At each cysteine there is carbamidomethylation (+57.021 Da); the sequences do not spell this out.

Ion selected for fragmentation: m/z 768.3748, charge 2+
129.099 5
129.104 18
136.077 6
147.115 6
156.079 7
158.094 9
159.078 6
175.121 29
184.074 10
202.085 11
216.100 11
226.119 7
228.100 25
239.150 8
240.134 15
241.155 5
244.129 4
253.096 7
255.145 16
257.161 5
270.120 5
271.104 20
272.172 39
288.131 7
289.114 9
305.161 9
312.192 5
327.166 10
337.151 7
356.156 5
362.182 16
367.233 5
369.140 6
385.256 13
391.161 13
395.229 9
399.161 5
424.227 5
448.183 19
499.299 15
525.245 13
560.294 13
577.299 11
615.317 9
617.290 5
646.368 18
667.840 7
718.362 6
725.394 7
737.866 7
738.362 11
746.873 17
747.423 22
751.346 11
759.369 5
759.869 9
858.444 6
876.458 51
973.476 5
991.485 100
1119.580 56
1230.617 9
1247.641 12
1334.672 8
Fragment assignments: {"175.121": "y1+", "272.172": "y2+", "385.256": "y3+", "499.299": "y4+", "646.368": "y5+", "747.423": "y6+", "876.458": "y7+", "991.485": "y8+", "1119.580": "y9+", "560.294": "y9++", "1247.641": "y10+", "1334.672": "y11+", "667.840": "y11++", "718.362": "y12++", "202.085": "b2+", "289.114": "b3+", "158.094": "y1-NH3+", "255.145": "y2-NH3+", "858.444": "y7-H2O+", "973.476": "y8-H2O+", "1230.617": "y10-NH3+", "615.317": "y10-H2O++", "184.074": "b2-H2O+", "271.104": "b3-H2O+", "399.161": "b4-H2O+", "759.369": "prec-H2O++", "759.869": "prec-NH3++", "216.100": "internal SQ", "244.129": "internal KD", "257.161": "internal QK"}
Peptide: (+43.01)-GTSQKDETFNLPR
Certainty: confident
Calculated mass: 1534.7376 Da | Share of listed intensity explained: 63% | Source protein: Guanylate-binding protein 1 (GBP1, P32455) | Location: 211-223 | Precursor neutral mass: 1534.735 Da | Order not shown by the fragments: none

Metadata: Sample origin: Homo sapiens. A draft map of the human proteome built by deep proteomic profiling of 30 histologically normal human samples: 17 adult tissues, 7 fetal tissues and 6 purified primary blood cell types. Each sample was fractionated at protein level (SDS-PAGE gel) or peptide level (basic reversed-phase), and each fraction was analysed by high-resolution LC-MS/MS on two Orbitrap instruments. Sample details: clinical group: histologically normal; time: adult; material: CD4+ T cells; extract: basic reversed-phase peptide fractionation; method: basic reversed-phase fractionation, LTQ Orbitrap Elite; fraction: 19. Cleaved with trypsin. Fragmentation type: HCD.